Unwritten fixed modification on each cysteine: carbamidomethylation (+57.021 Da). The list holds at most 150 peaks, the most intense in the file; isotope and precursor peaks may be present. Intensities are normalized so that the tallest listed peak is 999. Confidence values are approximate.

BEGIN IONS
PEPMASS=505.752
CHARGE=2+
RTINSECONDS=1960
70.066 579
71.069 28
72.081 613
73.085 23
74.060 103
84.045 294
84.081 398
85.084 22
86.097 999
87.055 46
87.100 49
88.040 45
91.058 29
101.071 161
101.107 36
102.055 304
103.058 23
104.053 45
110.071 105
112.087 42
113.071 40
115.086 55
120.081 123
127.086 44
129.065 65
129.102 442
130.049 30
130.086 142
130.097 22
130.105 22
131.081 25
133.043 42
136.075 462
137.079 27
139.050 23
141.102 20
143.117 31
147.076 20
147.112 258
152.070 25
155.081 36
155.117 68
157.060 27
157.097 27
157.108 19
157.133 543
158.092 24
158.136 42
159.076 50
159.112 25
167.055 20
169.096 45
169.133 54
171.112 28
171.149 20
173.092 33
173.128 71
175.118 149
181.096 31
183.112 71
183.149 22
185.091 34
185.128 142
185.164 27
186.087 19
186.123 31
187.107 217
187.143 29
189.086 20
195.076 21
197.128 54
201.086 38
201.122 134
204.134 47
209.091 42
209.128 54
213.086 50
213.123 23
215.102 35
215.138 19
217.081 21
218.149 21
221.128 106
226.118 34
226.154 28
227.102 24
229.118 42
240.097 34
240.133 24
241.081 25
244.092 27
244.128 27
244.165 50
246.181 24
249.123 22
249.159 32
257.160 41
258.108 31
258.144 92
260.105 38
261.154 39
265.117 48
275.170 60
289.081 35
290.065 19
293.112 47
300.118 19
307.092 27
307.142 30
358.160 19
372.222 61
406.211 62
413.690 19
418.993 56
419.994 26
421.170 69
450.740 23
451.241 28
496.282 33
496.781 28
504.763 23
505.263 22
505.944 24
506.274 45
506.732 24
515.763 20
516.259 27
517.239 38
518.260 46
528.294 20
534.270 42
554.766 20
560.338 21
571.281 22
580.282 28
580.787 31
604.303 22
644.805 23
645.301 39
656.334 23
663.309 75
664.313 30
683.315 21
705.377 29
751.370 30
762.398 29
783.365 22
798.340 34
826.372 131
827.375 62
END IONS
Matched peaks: y1+ at 147.112, y2+ at 275.170, y3+ at 406.211, y4+ at 534.270, y5+ at 663.309, y6+ at 826.372, y6++ at 413.690, b2+ at 185.128, y1-H2O+ at 129.102, y1-NH3+ at 130.086, y2-H2O+ at 257.160, y2-NH3+ at 258.144, y4-H2O+ at 516.259, y4-NH3+ at 517.239, y5-H2O+ at 645.301, a2+ at 157.133, internal-YEQ at 421.170, immonium E-H2O at 84.045, immonium K-NH3 at 84.081, immonium L/I at 86.097, immonium Q at 101.071, immonium K at 101.107, immonium E at 102.055, immonium M at 104.053, immonium Y at 136.075, immonium K-NH3 13C at 85.084, immonium L/I 13C at 87.100, immonium E 13C at 103.058, immonium Y 13C at 137.079, a2+ 13C at 158.136, y5+ 13C at 664.313, y6+ 13C at 827.375
ID: ALYEQMQK
Chance of being right: 0.99
Cleavages seen: 6 of 7 | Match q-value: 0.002 | Protein: Leucine rich pentatricopeptide repeat containing (LRPPRC, A0A671YBL8) | Protein positions: 1379-1386 | Measured neutral mass: 1009.489 Da

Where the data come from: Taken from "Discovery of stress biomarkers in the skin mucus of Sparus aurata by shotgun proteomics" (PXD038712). organism=Sparus aurata. Conditions of this sample: material: skin mucus; treatment: hypoxia. Proteins were cut into peptides with trypsin. Instrument for these spectra: Q Exactive.